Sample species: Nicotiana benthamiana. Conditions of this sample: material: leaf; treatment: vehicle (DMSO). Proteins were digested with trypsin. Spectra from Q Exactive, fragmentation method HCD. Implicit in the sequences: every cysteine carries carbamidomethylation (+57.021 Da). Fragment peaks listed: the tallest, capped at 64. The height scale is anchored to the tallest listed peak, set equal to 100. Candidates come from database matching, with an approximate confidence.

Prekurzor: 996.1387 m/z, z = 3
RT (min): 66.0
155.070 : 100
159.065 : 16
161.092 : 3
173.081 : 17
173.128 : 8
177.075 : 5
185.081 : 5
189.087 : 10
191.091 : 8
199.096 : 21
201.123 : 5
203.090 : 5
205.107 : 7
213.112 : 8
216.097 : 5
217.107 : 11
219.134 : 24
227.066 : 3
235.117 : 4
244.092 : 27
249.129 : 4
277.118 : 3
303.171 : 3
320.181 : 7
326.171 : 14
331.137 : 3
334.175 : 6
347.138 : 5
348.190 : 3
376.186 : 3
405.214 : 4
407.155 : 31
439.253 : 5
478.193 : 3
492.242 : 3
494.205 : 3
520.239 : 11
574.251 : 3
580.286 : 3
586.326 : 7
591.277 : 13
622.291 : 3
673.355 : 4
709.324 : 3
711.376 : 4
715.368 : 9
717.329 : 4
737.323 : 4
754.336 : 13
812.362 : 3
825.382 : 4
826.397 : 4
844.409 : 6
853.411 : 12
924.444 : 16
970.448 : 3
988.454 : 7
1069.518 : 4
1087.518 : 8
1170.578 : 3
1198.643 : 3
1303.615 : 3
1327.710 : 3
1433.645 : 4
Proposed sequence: DQYIAYVAYPLDLFEEGSVTNMFTSI - fairly high
Modifications: none | Chemical formula: C138H200N28O44S | Precursor mass error: -1.7 ppm | Bond coverage: 9 of 25 | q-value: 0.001 | Specificity: one end was not made by the enzyme | Order not fixed by the main ion series: D1-Q2, Y9-F23, S25-I26
Annotated peaks:
  219.13 y2 +SI
  320.18 y3 +T
  244.09 b2 +DQ
  407.16 b3 +Y
  520.24 b4 +I
  591.28 b5 +A
  754.34 b6 +Y
  853.41 b7 +V
  924.44 b8 +A
  201.12 y2-H2O
  227.07 b2-NH3
  574.25 b5-NH3
  216.10 a2
  492.24 a4
  326.17 int. PLD
  334.18 int. AYV
  347.14 int. TNM
  348.19 int. YIA
  376.19 int. DLF
  405.21 int. QYI
  439.25 int. PLDL
  494.21 int. TNMF
  586.33 int. PLDLF
  715.37 int. PLDLFE